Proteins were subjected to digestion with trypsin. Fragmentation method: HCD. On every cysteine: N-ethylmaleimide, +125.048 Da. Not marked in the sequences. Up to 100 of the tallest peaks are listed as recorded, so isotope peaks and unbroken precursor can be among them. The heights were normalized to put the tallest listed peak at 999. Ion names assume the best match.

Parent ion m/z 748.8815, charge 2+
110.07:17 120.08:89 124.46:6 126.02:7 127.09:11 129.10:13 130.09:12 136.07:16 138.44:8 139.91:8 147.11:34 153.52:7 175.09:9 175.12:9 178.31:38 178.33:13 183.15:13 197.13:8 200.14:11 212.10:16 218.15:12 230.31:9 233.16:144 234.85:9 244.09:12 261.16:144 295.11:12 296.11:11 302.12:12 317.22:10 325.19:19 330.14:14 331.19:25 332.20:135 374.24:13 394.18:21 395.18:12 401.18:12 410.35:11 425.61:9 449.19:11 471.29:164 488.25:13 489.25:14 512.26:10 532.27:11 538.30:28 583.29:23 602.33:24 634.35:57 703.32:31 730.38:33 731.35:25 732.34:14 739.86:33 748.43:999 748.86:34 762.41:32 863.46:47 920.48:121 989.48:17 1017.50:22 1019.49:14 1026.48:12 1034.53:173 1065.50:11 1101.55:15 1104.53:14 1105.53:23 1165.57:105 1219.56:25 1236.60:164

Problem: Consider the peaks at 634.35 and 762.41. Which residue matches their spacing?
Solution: Gap 128.06: glutamine (Q), residue mass 128.06.

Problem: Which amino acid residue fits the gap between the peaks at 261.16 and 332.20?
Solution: Here the gap is 71.04, a match for alanine (A) with its residue mass of 71.04.

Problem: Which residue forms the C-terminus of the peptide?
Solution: It is lysine (K).

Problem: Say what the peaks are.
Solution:
147.11 → y1+
374.24 → y3+
471.29 → y4+
634.35 → y5+
762.41 → y6+
863.46 → y7+
920.48 → y8+
1034.53 → y9+
1165.57 → y10+
583.29 → y10++
1236.60 → y11+
261.16 → b2+
332.20 → b3+
1026.48 → b9+
129.10 → y1-H2O+
130.09 → y1-NH3+
1017.50 → y9-NH3+
1219.56 → b11-H2O+
233.16 → a2+
212.10 → internal-PN
325.19 → internal-PNI
488.25 → internal-YPNI
120.08 → Imm-F
136.07 → Imm-Y

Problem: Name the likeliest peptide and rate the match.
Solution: FLAMNGTQYPNIK 99%

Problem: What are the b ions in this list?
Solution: b2, b3 and b9.